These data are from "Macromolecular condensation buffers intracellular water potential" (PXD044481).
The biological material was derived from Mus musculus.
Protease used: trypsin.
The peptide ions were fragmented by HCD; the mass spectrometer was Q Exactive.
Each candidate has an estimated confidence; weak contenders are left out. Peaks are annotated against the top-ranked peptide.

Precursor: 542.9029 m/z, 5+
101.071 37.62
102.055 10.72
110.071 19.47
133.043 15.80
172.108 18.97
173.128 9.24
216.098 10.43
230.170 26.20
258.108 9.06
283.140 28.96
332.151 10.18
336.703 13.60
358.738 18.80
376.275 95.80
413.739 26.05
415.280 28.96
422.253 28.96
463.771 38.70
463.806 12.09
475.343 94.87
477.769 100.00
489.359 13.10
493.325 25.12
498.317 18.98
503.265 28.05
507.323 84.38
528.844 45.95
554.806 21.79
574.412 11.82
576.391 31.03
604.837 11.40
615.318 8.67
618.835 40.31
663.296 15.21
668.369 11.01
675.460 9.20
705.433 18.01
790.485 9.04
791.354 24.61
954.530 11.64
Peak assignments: 376.275 [y1], 475.343 [y2], 574.412 [y3], 675.460 [y4], 790.485 [y5], 336.703 [b5++], 413.739 [b7++], 954.530 [b8], 477.769 [b8++], 554.806 [b10++], 618.835 [b11++], 668.369 [b12++], 216.098 [internal SQ], 258.108 [internal QE], 283.140 [internal PGQ], 101.071 [imm. Q], 102.055 [imm. E], 230.170 [whole tag]
Top hit: [+229.1629]-RGAGTPGQPGQVSQQELDTVVK[+229.1629]
Conf.: very strong, 99%
Mods: a TMT 6/10/11-plex tag on the N-terminus and a TMT 6/10/11-plex tag on K22 | Molecular formula: C110[13C]8H198N32[15N]2O38 | Monoisotopic mass: 2709.4815 Da | Share of listed intensity explained: 52% | Protein's organism: Mus musculus | Order not shown by the fragments: R1-T5, P6-G7, P9-G10, S13-L17